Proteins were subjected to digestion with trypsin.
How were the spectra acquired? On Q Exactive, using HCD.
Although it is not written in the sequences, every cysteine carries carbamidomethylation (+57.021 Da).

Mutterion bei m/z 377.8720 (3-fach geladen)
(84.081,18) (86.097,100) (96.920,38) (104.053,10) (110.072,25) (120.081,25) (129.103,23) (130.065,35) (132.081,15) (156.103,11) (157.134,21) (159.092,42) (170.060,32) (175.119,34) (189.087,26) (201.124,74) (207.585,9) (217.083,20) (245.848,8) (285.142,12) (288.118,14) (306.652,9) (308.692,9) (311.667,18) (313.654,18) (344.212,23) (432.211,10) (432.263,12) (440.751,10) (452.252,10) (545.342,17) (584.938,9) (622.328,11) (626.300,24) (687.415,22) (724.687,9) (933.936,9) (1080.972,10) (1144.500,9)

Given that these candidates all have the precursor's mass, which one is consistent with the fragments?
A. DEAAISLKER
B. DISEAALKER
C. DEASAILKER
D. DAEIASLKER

B.

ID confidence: almost certain, 99%
Assignments:
84.081	imm K-NH3
86.097	imm L/I
175.119	y1
201.124	a2
288.118	SEA internal
308.692	y5^2+
344.212	y6^2+
432.263	y3
452.252	y8^2+
545.342	y4
687.415	y6